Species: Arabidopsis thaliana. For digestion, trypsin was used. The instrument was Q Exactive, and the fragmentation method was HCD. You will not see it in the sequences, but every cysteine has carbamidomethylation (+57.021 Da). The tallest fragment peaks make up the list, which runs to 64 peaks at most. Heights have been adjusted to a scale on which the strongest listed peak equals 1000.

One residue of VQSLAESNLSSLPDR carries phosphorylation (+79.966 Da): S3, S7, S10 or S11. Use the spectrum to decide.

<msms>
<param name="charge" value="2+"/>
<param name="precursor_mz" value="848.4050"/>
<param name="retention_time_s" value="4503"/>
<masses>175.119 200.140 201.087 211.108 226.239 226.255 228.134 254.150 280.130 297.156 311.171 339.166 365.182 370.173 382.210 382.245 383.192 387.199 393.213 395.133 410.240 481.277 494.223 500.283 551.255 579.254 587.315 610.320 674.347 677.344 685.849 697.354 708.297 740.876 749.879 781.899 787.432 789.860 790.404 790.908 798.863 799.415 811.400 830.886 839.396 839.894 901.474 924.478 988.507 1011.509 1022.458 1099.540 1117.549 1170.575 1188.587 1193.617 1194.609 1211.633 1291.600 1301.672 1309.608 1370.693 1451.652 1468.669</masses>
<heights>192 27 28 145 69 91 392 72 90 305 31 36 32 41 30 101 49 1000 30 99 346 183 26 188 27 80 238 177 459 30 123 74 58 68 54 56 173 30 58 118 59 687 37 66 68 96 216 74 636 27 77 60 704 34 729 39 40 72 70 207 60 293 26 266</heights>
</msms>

S3 is the modified position, so the peptide reads VQS(+79.97)LAESNLSSLPDR. Looking at y9 at 988.507, y10 at 1117.549 and y11 at 1188.587, the match is with S3, not with S7. y9 at 988.507, y10 at 1117.549 and y11 at 1188.587: consistent with S3, not with S10. The ions y9 at 988.507, y10 at 1117.549 and y11 at 1188.587 fit S3 and not S11.

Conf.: almost certain
Interpreted peaks: y1 at 175.12 | y3 at 387.20 | y4 at 500.28 | y5 at 587.32 | y6 at 674.35 | y7 at 787.43 | y8 at 901.47 | y9 at 988.51 | y10 at 1117.55 | y11 at 1188.59 | y12 at 1301.67 | y13 at 1468.67 | y14 2+ at 798.86 | b2 at 228.13 | b3 at 395.13 | b5 at 579.25 | b6 at 708.30 | b9 at 1022.46 | b12 at 1309.61 | y3-NH3 at 370.17 | y10-H2O at 1099.54 | y11-H2O at 1170.58 | y13-H3PO4 at 1370.69 | y13-NH3 at 1451.65 | y13-H3PO4 2+ at 685.85 | y14-H3PO4 2+ at 749.88 | y14-H2O 2+ at 789.86 | b2-NH3 at 211.11 | b3-H3PO4 at 297.16 | b4-H3PO4 at 410.24 | b5-H3PO4 at 481.28 | b6-H3PO4 at 610.32 | b7-H3PO4 at 697.35 | b8-H3PO4 at 811.40 | b9-H3PO4 at 924.48 | b10-H3PO4 at 1011.51 | b12-H3PO4 at 1211.63 | b12-H2O at 1291.60 | a2 at 200.14 | a5 at 551.26 | parent-H3PO4 2+ at 799.42 | parent-H2O 2+ at 839.40 | parent-NH3 2+ at 839.89 | AE internal at 201.09